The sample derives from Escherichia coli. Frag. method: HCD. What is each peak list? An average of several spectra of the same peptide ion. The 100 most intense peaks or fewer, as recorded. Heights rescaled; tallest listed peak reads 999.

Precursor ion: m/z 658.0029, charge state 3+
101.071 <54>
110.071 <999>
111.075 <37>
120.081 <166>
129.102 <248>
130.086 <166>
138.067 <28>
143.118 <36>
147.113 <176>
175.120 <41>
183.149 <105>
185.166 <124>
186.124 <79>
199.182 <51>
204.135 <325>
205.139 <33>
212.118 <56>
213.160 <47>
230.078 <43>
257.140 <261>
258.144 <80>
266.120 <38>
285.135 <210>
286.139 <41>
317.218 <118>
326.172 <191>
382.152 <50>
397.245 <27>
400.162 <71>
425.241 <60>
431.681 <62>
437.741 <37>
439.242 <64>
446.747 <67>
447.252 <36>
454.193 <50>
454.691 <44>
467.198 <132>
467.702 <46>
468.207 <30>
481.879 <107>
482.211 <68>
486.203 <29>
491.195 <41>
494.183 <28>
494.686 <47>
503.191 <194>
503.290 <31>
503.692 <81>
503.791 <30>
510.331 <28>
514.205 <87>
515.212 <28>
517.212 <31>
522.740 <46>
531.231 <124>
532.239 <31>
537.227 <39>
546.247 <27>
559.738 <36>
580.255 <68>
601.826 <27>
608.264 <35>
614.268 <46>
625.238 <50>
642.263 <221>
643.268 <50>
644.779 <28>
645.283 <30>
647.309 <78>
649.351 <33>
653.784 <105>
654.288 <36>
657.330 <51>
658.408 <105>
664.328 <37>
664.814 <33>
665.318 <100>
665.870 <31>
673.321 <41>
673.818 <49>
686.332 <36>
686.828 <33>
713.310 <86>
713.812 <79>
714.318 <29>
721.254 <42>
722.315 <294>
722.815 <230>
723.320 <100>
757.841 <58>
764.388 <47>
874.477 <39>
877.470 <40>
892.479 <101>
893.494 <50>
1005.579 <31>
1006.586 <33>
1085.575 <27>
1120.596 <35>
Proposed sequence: HFDNQPIDLPLDVLLGK plus a potassium ion in place of a proton (+37.956 Da), site not determined - confident
Organism: Escherichia coli
Peak assignments:
m/z 147.11: y_1
m/z 204.14: y_2
m/z 317.22: y_3
m/z 1120.60: y_10
m/z 665.87: y_12++
m/z 285.14: b_2
m/z 400.16: b_3
m/z 514.21: b_4
m/z 642.26: b_5
m/z 503.19: b_8++
m/z 559.74: b_9++
m/z 608.26: b_10++
m/z 722.32: b_12++
m/z 129.10: y_1-H2O
m/z 130.09: y_1-NH3
m/z 186.12: y_2-H2O
m/z 382.15: b_3-H2O
m/z 625.24: b_5-NH3
m/z 494.69: b_8-NH3++
m/z 713.31: b_12-H2O++
m/z 257.14: a_2
m/z 486.20: a_4
m/z 614.27: a_5
m/z 185.17: VL-CO internal
m/z 213.16: VL internal
m/z 230.08: DN internal
m/z 326.17: PLD internal
m/z 425.24: PLDV internal
m/z 101.07: Q immonium
m/z 110.07: H immonium
m/z 120.08: F immonium
m/z 111.08: H immonium iso1
m/z 205.14: y_2 iso1
m/z 258.14: a_2 iso1
m/z 286.14: b_2 iso1
m/z 503.69: b_8++ iso1
m/z 515.21: b_4 iso1
m/z 643.27: b_5 iso1
m/z 713.81: b_12-H2O++ iso1
m/z 714.32: b_12-H2O++ iso2
m/z 722.82: b_12++ iso1
m/z 723.32: b_12++ iso2